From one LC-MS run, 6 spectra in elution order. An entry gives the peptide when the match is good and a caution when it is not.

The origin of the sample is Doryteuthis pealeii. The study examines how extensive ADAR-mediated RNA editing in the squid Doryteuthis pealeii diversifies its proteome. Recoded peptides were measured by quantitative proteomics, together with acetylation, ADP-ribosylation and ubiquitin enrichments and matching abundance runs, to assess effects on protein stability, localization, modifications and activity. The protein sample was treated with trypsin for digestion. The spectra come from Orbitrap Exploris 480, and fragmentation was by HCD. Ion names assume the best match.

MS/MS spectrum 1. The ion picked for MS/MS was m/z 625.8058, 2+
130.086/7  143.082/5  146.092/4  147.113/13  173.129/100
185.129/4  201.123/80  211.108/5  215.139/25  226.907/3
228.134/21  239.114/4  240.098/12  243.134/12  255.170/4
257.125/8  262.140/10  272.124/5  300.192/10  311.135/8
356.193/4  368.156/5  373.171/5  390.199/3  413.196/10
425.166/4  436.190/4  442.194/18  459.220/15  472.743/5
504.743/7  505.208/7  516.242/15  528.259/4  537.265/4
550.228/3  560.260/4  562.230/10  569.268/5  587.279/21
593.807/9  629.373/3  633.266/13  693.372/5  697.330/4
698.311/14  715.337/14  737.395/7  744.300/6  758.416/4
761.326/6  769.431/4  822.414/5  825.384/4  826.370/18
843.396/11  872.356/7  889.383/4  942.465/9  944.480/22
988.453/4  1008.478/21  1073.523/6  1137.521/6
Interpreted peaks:
- a2, 215.139
- y9-64, 944.480
- y9, 1008.478
- y1, 147.113
- b2, 243.134
- parent-64^2+, 593.807
- y1-17, 130.086
- y9^2+, 504.743
- y10-64, 1073.523
- y10, 1137.521
- y10^2+, 569.268
- y7, 822.414
- y9-64^2+, 472.743
- y6, 693.372
- y7-64, 758.416
- y10-64^2+, 537.265
- y10-18^2+, 560.260
- y6-64, 629.373
Sequence: LEGEESRVGM[Oxidation]K (medium, 65%)

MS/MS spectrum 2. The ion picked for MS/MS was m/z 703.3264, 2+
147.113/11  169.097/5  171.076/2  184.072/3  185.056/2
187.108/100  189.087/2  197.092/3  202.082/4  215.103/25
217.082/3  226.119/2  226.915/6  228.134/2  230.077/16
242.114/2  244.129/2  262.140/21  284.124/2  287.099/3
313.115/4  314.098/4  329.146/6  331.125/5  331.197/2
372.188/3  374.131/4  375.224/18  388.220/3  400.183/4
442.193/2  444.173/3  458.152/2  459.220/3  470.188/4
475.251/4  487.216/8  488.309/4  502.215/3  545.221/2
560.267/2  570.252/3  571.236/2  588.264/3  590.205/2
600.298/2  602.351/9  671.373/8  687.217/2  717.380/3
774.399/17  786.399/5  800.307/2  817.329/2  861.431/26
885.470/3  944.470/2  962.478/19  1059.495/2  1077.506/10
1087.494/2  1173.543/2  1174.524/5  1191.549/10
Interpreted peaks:
- a2, 187.108
- y8, 861.431
- b2, 215.103
- y2, 262.140
- y9, 962.478
- y3, 375.224
- y7, 774.399
- ND internal, 230.077
- y1, 147.113
- y10, 1077.506
- y11, 1191.549
- y5, 602.351
- b3, 329.146
- NDT internal, 331.125
- y11-17, 1174.524
- ND-28 internal, 202.082
- GDNI internal, 400.183
- y4, 488.309
- SGDN internal, 374.131
- NDT-18 internal, 313.115
- b4, 444.173
- y6, 717.380
- GDN internal, 287.099
- b2-18, 197.092
- DT internal, 217.082
- y2-18, 244.129
- NI internal, 228.134
- TS internal, 189.087
- y10-18, 1059.495
- TS-18 internal, 171.076
- y11-18, 1173.543
- b5, 545.221
- y9-18, 944.470
Sequence: DVNDTSGDNIIDK (high, 99%)
PTMs: none
Theoretical neutral mass: 1404.6369 Da
Bond coverage: 11 of 12
Termini: one end was not made by the enzyme

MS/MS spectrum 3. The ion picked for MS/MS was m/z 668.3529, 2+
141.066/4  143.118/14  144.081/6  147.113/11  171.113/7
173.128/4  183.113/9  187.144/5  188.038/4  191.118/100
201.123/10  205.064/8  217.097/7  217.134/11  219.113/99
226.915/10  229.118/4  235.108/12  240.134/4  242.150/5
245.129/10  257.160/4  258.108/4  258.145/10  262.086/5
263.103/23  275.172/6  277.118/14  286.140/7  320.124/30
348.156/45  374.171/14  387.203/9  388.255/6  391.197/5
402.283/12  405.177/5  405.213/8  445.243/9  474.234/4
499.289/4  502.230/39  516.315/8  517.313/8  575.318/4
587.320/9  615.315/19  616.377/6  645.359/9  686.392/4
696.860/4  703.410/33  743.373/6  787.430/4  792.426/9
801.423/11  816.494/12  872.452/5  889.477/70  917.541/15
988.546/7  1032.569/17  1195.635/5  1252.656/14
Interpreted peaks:
- a2, 191.118
- b2, 219.113
- y7, 889.477
- b3, 348.156
- PFEQ internal, 502.230
- PFEQI internal, 615.315
- PFE internal, 374.171
- FE internal, 277.118
- y1, 147.113
- PF-28 internal, 217.134
- PF internal, 245.129
- EV-28 internal, 201.123
- y2-17, 258.145
- y5, 645.359
- y7^2+, 445.243
- y6, 792.426
- y4, 516.315
- y8, 988.546
- PFEQIQ internal, 743.373
- y3, 388.255
- y2, 275.172
- QI internal, 242.150
- FEQ internal, 405.177
- y7-17, 872.452
- EQ internal, 258.108
- y4-17, 499.289
- y2-18, 257.160
- EV internal, 229.118
Sequence: AFEVPFEQIQK (high, 99%)
PTMs: none
Theoretical neutral mass: 1334.6871 Da
Bond coverage: 9 of 10
Termini: one end was not made by the enzyme

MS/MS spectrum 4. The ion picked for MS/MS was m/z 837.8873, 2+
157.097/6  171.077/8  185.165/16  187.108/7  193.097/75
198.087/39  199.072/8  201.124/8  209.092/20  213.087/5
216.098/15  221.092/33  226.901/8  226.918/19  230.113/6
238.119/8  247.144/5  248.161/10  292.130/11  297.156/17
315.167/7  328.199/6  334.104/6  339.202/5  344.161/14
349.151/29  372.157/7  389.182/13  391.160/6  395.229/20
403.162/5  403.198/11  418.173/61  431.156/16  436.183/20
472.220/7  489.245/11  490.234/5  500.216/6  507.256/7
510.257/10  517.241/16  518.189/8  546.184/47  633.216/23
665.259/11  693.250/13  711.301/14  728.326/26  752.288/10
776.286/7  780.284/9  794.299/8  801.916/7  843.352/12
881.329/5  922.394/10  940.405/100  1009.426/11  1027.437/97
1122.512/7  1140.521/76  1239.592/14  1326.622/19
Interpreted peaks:
- y7, 940.405
- y8, 1027.437
- y9, 1140.521
- a2, 193.097
- b4-18, 418.173
- PDW[Dioxidation]D internal, 546.184
- QS-18 internal, 198.087
- b2, 221.092
- b3, 349.151
- y5, 728.326
- b4, 436.183
- y3, 395.229
- y11, 1326.622
- QSV-18 internal, 297.156
- b5-18, 517.241
- PDW[Dioxidation] internal, 431.156
- QS internal, 216.098
- y5-17, 711.301
- y10, 1239.592
- PDW[Dioxidation]DF internal, 693.250
- y6, 843.352
- y8-18, 1009.426
- YQ internal, 292.130
- y7-18, 922.394
- y4, 510.257
- y2, 248.161
- IS internal, 201.124
- PDW[Dioxidation]DFT internal, 794.299
- SPDW[Dioxidation] internal, 518.189
- y9-18, 1122.512
- SV internal, 187.108
- QSV internal, 315.167
- DW[Dioxidation] internal, 334.104
- PD internal, 213.087
Sequence: GYQSVISPDW[Dioxidation]DFTK (fairly high, 90%)
PTMs: dioxidation on W10
Theoretical neutral mass: 1673.7573 Da
Bond coverage: 11 of 13

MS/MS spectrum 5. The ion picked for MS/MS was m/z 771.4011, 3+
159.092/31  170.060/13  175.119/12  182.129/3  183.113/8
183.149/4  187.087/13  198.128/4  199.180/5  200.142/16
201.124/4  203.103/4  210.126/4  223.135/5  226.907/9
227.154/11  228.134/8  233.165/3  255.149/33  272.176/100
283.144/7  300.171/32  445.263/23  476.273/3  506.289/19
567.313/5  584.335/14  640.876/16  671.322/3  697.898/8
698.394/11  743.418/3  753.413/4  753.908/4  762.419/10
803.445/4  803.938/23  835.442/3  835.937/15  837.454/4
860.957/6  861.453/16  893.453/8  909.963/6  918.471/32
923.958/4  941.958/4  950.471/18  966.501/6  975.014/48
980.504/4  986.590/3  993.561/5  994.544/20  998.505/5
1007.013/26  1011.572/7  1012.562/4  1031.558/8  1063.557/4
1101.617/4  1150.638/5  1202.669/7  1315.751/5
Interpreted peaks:
- a2, 272.176
- y18-64^2+, 975.014
- b2, 300.171
- y17-64^2+, 918.471
- imm(W), 159.092
- y18^2+, 1007.013
- y15-64^2+, 803.938
- y4, 445.263
- y9-17, 994.544
- y9^2+, 506.289
- y17^2+, 950.471
- y12^2+, 640.876
- y16-64^2+, 861.453
- y15^2+, 835.937
- y11^2+, 584.335
- y1, 175.119
- y13^2+ iso1, 698.394
- y14^2+, 762.419
- IN internal, 228.134
- y13^2+, 697.898
- y19-64^2+, 1031.558
- y16^2+, 893.453
- y9, 1011.572
- y9-18, 993.561
- y11-17, 1150.638
- y4^2+, 223.135
- PIIQD internal, 567.313
- y18-17^2+, 998.505
- y17-17^2+, 941.958
- y14-17^2+, 753.908
- y19^2+, 1063.557
- y14-18^2+, 753.413
- y6-17, 671.322
Sequence: WIINDM[Oxidation]Q[Deamidated]NLGVPIIQDGGRR (low, 55%); or WIINDM[Oxidation]QN[Deamidated]LGVPIIQDGGRR (low, 45%)

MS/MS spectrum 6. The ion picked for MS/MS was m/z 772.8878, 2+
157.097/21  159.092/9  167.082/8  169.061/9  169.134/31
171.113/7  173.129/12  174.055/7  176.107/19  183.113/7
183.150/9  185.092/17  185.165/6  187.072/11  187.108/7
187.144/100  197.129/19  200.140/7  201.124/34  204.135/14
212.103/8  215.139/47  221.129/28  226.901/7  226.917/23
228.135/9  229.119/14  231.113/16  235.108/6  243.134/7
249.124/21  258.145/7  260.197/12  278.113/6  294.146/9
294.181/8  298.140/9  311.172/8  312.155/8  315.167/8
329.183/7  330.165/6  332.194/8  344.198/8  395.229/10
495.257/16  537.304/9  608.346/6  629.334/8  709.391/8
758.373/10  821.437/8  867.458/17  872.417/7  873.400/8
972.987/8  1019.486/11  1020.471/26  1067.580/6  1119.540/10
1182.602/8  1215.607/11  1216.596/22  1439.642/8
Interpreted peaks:
- a2, 187.144
- b2, 215.139
- y8, 1020.471
- y10, 1216.596
- b2-18, 197.129
- y3, 395.229
- y9, 1119.540
- y6, 758.373
- b3-18, 311.172
- y5, 629.334
- y2, 294.181
- y7, 873.400
- PVF internal, 344.198
- b3-17, 312.155
- b3, 329.183
Sequence: TLNPVFN[Deamidated]ESFTFK (fairly high, 95%)
PTMs: deamidation on N7
Theoretical neutral mass: 1543.7559 Da
Bond coverage: 9 of 12